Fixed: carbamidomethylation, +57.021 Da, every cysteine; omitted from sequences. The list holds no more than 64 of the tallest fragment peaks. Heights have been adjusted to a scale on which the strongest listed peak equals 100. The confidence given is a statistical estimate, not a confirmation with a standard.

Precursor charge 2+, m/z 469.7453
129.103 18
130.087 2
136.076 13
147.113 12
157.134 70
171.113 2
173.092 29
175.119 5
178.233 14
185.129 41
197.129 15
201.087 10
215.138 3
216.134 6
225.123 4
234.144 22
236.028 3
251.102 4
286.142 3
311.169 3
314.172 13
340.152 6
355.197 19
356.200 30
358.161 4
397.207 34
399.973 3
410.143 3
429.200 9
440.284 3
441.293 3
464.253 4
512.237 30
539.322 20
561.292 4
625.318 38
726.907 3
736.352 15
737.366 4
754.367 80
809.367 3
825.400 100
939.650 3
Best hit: LAEIDYSK [almost certain]
PTMs: none
Formula: C42H67N9O15
Calculated mass: 937.4757 Da
Mass error: +0.4 ppm
Intensity explained: 78%
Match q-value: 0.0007
Protein: Pre-mRNA cleavage complex 2 protein Pcf11 isoform X1 (LOC113502975, A0A7E5WIE8)
Order taken from the database: none
Identified fragments:
- 825.400: y7
- 754.367: y6
- 157.134: a2
- 185.129: b2
- 625.318: y5
- 397.207: y3
- 512.237: y4
- 173.092: internal-AE-CO
- 234.144: y2
- 129.103: y1-H2O
- 736.352: y6-H2O
- 136.076: immonium Y
- 314.172: b3
- 147.113: y1
- 201.087: internal-AE
- 429.200: internal-AEID
- 340.152: internal-EID-H2O
- 216.134: y2-H2O
- 251.102: internal-YS
- 358.161: internal-EID
- 130.087: y1-NH3

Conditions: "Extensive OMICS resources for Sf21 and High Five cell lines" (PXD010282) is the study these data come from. Organisms in this study: Spodoptera frugiperda and Trichoplusia ni. Sample conditions: strain: High Five; material: cells; extract: tryptic peptides, high pH reversed-phase prefractionated; method: MaxQuant Andromeda peak list, HCD FTMS. Cleaved with trypsin. Note that fragments of known charge are reported as if singly charged.